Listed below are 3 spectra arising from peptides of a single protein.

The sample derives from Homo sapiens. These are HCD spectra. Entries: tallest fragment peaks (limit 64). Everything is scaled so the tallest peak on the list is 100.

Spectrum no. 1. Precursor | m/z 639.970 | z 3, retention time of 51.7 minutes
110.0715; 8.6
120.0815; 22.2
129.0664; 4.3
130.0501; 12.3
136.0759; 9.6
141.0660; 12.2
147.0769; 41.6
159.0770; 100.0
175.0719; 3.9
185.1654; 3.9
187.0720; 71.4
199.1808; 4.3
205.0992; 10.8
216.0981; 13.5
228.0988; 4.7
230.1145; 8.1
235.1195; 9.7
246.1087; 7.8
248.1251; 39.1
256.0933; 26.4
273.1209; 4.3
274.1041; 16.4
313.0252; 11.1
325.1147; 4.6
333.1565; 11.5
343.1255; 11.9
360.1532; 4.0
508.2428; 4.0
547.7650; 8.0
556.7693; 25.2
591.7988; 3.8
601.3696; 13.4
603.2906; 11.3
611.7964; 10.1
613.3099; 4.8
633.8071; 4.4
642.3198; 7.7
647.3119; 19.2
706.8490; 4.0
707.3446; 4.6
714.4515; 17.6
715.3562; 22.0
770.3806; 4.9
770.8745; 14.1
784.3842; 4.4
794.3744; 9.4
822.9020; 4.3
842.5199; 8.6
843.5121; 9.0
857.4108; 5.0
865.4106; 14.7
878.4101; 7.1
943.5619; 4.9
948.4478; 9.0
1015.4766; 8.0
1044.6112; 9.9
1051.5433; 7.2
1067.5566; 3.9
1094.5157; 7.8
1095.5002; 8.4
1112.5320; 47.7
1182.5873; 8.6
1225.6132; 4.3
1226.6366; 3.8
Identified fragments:
110.0715  H immonium
120.0815  F immonium
129.0664  y1-18
130.0501  y1-17
147.0769  y1
159.0770  a2
175.0719  internal-SS
187.0720  b2
205.0992  internal-GF
216.0981  internal-SQ
230.1145  y2-18
235.1195  internal-PH
246.1087  a3
248.1251  y2
256.0933  b3-18
273.1209  internal-SQG
274.1041  b3
333.1565  internal-QGF
343.1255  b4-18
360.1532  internal-SSQG
508.2428  y8^2+
547.7650  y9-18^2+
556.7693  y9^2+
603.2906  y5
613.3099  y10^2+
706.8490  y12-17^2+
707.3446  y12-17^2+ isotope
715.3562  y12^2+
770.3806  y13-18^2+
770.8745  y13-17^2+
794.3744  internal-PHFQHF
822.9020  y14^2+
857.4108  y15-18^2+
878.4101  y7
1015.4766  y8
1094.5157  y9-18
1095.5002  y9-17
1112.5320  y9
1225.6132  y10
Best match: DASSQGFLPHFQHFATQ
Assignment confidence: 99%
Not ruled out: none

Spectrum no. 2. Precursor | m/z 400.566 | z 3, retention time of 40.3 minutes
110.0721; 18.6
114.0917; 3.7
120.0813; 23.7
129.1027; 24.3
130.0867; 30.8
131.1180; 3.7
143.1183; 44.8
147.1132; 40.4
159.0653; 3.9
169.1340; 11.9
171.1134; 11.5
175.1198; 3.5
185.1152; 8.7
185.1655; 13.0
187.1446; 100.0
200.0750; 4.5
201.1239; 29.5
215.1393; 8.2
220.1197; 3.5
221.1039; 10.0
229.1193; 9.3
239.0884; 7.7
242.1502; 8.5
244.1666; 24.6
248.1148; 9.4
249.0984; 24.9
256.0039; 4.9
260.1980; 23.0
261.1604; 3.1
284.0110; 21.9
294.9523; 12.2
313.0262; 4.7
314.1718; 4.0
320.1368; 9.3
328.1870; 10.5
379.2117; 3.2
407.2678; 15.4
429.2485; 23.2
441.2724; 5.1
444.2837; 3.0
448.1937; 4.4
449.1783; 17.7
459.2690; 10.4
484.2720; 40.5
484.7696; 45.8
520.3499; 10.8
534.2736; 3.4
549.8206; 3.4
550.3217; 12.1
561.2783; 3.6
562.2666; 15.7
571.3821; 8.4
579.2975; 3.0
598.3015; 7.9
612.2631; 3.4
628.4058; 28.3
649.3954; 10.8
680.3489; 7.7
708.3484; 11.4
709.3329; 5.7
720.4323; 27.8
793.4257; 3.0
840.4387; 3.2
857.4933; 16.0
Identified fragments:
110.0721  H immonium
120.0813  F immonium
129.1027  y1-18
130.0867  y1-17
147.1132  y1
187.1446  a2
215.1393  b2
242.1502  internal-LQ
260.1980  y2
261.1604  internal-IF
314.1718  internal-AEI
379.2117  internal-LQH
407.2678  y3
429.2485  y7^2+
484.2720  y8-18^2+
484.7696  y8-17^2+
520.3499  y4
534.2736  b5-17
549.8206  y9^2+
649.3954  y5
720.4323  y6
793.4257  b7
857.4933  y7
Best match: TLQHAEIFLK
Assignment confidence: 99%
Not ruled out: none

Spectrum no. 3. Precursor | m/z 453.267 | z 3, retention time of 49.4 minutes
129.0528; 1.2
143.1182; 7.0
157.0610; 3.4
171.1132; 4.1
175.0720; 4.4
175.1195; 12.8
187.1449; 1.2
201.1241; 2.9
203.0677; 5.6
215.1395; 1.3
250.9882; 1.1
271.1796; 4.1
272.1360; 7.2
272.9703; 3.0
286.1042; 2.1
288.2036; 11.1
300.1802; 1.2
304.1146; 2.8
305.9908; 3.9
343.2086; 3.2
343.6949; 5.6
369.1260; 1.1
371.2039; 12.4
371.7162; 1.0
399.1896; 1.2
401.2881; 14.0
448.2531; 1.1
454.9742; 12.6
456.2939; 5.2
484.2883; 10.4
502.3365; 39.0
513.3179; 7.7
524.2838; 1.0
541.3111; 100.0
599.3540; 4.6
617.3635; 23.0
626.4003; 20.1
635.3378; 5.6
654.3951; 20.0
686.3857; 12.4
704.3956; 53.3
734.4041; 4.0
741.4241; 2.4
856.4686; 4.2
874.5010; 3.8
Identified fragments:
143.1182  internal-LG-28
171.1132  internal-LG
175.0720  internal-SD-28
175.1195  y1
187.1449  internal-TL-28
201.1241  internal-IS
203.0677  internal-SD
215.1395  internal-TL
271.1796  y2-17
272.1360  b2
286.1042  internal-SDT-18
288.2036  y2
300.1802  y5-18^2+
304.1146  internal-SDT
343.2086  a3
343.6949  y6-18^2+
371.2039  b3
401.2881  y3
456.2939  a4
484.2883  b4
502.3365  y4
513.3179  a5
524.2838  b5-17
541.3111  b5
599.3540  y5-18
617.3635  y5
626.4003  a6
654.3951  b6
686.3857  y6-18
704.3956  y6
741.4241  b7
874.5010  y8
Best match: RDVLGISDTLIR
Assignment confidence: 99%
Not ruled out: none

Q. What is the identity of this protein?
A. Cystathionine gamma-lyase (CTH, P32929).

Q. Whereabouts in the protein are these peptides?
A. DASSQGFLPHFQHFATQ (5-21), TLQHAEIFLK (321-330), RDVLGISDTLIR (364-375).

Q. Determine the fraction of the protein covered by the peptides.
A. Sequence coverage is 10% (39 of 405 residues).